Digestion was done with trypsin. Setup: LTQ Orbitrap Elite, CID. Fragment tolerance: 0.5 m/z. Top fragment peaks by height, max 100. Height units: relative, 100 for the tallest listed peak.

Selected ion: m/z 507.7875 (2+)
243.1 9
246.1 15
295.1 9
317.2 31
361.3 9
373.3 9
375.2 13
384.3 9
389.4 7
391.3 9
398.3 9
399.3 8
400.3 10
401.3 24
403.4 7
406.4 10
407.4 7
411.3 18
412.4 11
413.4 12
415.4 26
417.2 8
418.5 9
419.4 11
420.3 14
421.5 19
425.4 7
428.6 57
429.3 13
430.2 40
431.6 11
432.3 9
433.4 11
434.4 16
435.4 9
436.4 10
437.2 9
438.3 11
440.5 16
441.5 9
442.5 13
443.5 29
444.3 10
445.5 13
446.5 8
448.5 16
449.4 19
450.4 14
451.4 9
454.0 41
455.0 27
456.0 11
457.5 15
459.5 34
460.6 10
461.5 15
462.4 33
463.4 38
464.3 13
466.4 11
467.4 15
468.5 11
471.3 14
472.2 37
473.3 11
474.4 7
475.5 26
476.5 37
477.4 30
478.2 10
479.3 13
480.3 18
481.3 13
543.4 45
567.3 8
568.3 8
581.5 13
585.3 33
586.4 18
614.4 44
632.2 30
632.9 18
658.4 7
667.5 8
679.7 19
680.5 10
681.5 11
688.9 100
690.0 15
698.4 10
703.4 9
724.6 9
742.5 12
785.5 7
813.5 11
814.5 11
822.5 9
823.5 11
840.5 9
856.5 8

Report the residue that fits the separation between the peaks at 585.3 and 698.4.
The spacing of 113.1 matches leucine or isoleucine (L/I), whose residue mass is 113.1.

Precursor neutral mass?
1013.560 Da, which is the difference m/z − 1.00728 multiplied by 2.

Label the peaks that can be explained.
| m/z | ion |
|---|---|
| 246.1 | y2 |
| 317.2 | y3 |
| 430.2 | y4 |
| 543.4 | y5 |
| 614.4 | y6 |
| 742.5 | y7 |
| 856.5 | y8 |
| 428.6 | y8²⁺ |
| 401.3 | b4 |
| 472.2 | b5 |
| 585.3 | b6 |
| 698.4 | b7 |
| 840.5 | b9 |
| 567.3 | b6-H2O |
| 568.3 | b6-NH3 |
| 822.5 | b9-H2O |
| 373.3 | a4 |
| 473.3 | b5 isotope |

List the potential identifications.
SANQALLAAR (99%)

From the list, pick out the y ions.
y2, y3, y4, y5, y6, y7 and y8.

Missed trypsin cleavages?
There are none.

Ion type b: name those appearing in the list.
b4, b5, b6, b7 and b9.

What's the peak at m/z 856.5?
m/z 856.5, ion y8, the last 8 residues (NQALLAAR), charge 1+.